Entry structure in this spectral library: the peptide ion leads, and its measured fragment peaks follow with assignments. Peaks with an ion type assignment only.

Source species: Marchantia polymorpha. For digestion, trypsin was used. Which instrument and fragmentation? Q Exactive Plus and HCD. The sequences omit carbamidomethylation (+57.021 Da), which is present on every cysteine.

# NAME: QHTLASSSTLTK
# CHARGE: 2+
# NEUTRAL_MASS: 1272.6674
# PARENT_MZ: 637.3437
m/z	Relative [%]	annotation
110.0715	11	imm. H
129.1024	22	y1-H2O
130.0864	8	y1-NH3
147.1127	23	y1
248.1139	27	b2-H2O
248.1598	27	y2
249.0976	54	b2-NH3
266.1241	25	b2
350.1454	33	b3-NH3
361.2469	6	y3
367.1750	7	b3
463.2292	12	b4-NH3
533.2862	4	b5-H2O
534.2653	10	b5-NH3
564.3073	8	y11-H2O(2+)
573.3159	9	y11(2+)
619.3301	33	y6-NH3
628.3347	100	precursor-H2O(2+)
723.3864	29	y7
794.4254	43	y8
895.4251	6	b9-H2O
907.5052	29	y9
990.5400	11	y10-H2O
1008.5543	60	y10
Confidence: very high, 99%

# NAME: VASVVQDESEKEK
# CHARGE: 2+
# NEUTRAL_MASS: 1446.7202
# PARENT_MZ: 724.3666
m/z	Relative [%]	annotation
129.1021	12	y1-H2O
130.0862	7	y1-NH3
143.1177	30	a2
147.1128	12	y1
159.1125	21	internal SV-CO
171.1125	49	b2
187.1073	18	internal SV
228.1346	7	internal VQ
240.1339	60	b3-H2O
258.1445	63	b3
276.1550	8	y2
286.1743	9	internal SVV
329.2179	21	a4
339.2021	54	b4-H2O
357.2128	39	b4
404.2494	13	y3
428.2870	7	a5
438.2727	7	b5-H2O
456.2793	7	b5
496.7282	6	y8(2+)
546.2633	34	y9(2+)
595.7986	17	y10(2+)
620.3237	15	y5
630.3052	6	y11-H2O(2+)
630.8016	7	y11-NH3(2+)
639.3137	60	y11(2+)
674.8320	33	y12(2+)
715.3602	14	precursor-H2O(2+)
749.3640	20	y6
864.3925	47	y7
974.4404	12	y8-H2O
975.4253	30	y8-NH3
992.4520	74	y8
1073.5095	8	y9-H2O
1091.5186	100	y9
1190.5868	16	y10
1277.6180	34	y11
1301.6210	6	b12
Confidence: very high, 99%